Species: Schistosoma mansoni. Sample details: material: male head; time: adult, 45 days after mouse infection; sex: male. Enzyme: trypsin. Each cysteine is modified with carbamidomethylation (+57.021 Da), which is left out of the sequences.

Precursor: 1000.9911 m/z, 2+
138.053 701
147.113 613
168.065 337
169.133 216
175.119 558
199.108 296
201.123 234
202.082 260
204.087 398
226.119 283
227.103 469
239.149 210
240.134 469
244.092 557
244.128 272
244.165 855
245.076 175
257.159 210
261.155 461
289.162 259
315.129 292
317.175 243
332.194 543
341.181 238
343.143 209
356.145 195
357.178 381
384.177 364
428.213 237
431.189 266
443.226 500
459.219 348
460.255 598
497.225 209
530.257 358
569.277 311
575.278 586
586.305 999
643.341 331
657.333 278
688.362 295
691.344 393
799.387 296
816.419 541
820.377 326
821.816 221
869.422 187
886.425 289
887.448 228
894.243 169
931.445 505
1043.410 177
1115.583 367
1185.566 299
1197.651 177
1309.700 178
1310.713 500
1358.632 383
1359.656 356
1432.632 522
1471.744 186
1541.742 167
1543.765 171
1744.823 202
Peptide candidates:
1. KQSDAINELADQLDQANK | probable, 90%
Mods: none
Calculated monoisotopic mass: 1999.9811 Da
Error: -6.7 ppm
Bonds covered: 13 of 17
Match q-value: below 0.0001
Precursor neutral mass: 1999.968 Da
Order not fixed by the main ion series: K1-Q2, S3-D4, N7-E8, L9-A10
Ion assignments: 147.113 = y1+, 460.255 = y4+, 575.278 = y5+, 244.092 = internal-NE, 332.194 = y3+, 816.419 = y7+, 931.445 = y8+, 443.226 = y4-NH3+, 240.134 = b2-NH3+, 261.155 = y2+, 357.178 = internal-INE, 1115.583 = y10+, 530.257 = b5+, 459.219 = b4+, 643.341 = b6+, 1185.566 = b11+, 799.387 = y7-NH3+, 688.362 = y6+, 315.129 = internal-ADQ, 886.425 = b8+, 244.128 = y2-NH3+, 428.213 = internal-AINE, 239.149 = b2-H2O+, 257.159 = b2+, 1744.823 = y16+, 1471.744 = y13+, 1541.742 = b14+